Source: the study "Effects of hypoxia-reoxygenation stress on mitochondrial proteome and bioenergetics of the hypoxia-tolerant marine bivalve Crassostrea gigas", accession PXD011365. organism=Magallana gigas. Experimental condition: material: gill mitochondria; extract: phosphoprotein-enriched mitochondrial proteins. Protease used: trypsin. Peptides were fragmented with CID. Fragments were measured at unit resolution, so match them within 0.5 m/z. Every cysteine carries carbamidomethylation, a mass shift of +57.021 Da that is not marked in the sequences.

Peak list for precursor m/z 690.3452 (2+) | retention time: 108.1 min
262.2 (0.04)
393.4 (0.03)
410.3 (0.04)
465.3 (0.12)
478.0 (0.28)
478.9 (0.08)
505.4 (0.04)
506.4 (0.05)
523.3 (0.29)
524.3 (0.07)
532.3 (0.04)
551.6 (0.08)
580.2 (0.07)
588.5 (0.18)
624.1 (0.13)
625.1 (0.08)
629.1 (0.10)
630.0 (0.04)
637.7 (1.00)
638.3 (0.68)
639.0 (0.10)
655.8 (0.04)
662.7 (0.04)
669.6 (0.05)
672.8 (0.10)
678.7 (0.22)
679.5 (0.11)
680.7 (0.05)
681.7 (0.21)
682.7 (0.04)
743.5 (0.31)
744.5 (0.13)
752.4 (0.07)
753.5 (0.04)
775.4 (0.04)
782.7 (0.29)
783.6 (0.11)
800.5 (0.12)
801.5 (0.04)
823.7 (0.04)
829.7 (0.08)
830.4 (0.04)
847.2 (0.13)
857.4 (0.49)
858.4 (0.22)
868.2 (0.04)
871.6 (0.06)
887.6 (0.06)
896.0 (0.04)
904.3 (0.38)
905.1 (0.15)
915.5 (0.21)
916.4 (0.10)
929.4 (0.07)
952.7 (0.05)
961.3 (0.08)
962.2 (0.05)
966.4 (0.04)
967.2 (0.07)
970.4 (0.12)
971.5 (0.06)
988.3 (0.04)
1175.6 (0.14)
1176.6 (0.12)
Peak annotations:
  465.3 y4
  637.7 y6
  857.4 y8
  970.4 y9
  410.3 b4
  523.3 b5
  743.5 b7
  915.5 b9
  1175.6 b11
  393.4 b4-NH3
  505.4 b5-H2O
  506.4 b5-NH3
  800.5 b8 or y7
  681.7 parent-H2O(2+)
  524.3 b5 iso1
  744.5 b7 iso1
  858.4 y8 iso1
  916.4 b9 iso1
  971.5 y9 iso1
  1176.6 b11 iso1
Match: QLPAIGYGDPYVS (0.99)
Formula: C64H94N14O20 | Calculated mass: 1378.6769 Da | Error: -0.7 ppm | Intensity explained: 46% | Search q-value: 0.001 | Neutral mass: 1378.676 Da